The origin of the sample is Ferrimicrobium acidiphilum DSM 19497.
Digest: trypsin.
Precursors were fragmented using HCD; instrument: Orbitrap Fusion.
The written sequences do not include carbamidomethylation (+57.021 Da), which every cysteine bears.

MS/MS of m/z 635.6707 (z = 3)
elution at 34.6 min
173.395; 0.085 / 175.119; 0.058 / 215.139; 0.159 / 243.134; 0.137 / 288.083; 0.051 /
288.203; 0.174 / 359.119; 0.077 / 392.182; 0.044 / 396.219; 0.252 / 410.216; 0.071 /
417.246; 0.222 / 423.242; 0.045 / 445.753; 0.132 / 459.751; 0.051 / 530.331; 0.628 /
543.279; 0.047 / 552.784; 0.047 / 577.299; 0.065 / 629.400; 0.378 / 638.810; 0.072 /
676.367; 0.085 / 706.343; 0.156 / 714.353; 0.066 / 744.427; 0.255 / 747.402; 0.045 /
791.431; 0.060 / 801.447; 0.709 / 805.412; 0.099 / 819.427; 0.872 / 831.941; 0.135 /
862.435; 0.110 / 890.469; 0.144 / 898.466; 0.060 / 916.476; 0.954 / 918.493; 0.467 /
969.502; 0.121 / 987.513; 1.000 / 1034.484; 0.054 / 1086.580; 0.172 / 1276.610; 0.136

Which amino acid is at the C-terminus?
Arginine, R.

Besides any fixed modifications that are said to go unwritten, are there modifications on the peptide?
No reportable modification.

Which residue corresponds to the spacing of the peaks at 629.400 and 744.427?
A gap of 115.027 fits aspartate (D), residue mass 115.027.

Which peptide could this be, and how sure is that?
LEGKDYLVADGDVLEIR (almost certain, 99%)

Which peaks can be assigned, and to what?
y1 at 175.119; a2 at 215.139; b2 at 243.134; internal DGD at 288.083; y2 at 288.203; internal ADGD at 359.119; internal DYL at 392.182; b7++ at 410.216; y3 at 417.246; b8++ at 459.751; y4 at 530.331; b5 at 543.279; b10++ at 552.784; y5 at 629.400; b12++ at 638.810; b6 at 706.343; y6 at 744.427; a7 at 791.431; y7 at 801.447; b7 at 819.427; y15++ at 831.941; y8-H2O at 898.466; y8 at 916.476; b8 at 918.493; y9-H2O at 969.502; y9 at 987.513; y10 at 1086.580; b12 at 1276.610